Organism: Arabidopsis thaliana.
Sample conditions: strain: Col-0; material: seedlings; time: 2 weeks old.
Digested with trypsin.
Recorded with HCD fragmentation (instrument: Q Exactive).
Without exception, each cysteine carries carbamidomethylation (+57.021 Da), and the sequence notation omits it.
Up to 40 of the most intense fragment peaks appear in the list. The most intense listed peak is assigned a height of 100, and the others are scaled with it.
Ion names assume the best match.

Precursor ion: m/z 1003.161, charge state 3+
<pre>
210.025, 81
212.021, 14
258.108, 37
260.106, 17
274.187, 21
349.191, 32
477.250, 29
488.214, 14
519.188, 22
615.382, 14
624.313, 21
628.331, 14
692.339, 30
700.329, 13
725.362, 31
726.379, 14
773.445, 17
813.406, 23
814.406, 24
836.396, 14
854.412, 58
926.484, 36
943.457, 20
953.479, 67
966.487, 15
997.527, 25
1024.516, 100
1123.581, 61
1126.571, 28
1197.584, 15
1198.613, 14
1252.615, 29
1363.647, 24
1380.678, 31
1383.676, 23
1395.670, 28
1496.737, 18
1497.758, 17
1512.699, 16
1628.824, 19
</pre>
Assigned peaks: 349.19: y(3) +MAK, 477.25: y(5) +GA, 624.31: y(6) +F, 725.36: y(7) +T, 854.41: y(8) +E, 953.48: y(9) +V, 1024.52: y(10) +A, 1123.58: y(11) +V, 1252.62: y(12) +E, 1380.68: y(13) +Q, 628.33: b(5), 813.41: b(7) +GQ, 926.48: b(8) +I, 997.53: b(9) +A, 1126.57: b(10) +E, 1383.68: b(13) +AAD, 692.34: b(13)^2, 1496.74: b(14) +L, 814.41: b(15)^2 +M, 1395.67: b(26)^2, 836.40: y(8)-18, 1363.65: y(13)-17, 258.11: int. EQ, 260.11: int. MQ, 488.21: int. DLMQ
Matches: {"IKEEQGQIAEAADLMQEVAVETFGAMAK": "99%"}
Mods: none
Monoisotopic mass: 3006.4678 Da
Intensity explained: 72%
Bond coverage: 18 of 27
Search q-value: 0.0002
Measured neutral mass: 3006.461 Da
Stretches of unproven order: I1-Q5, G6-Q7, A11-D13, G24-A25, A27-K28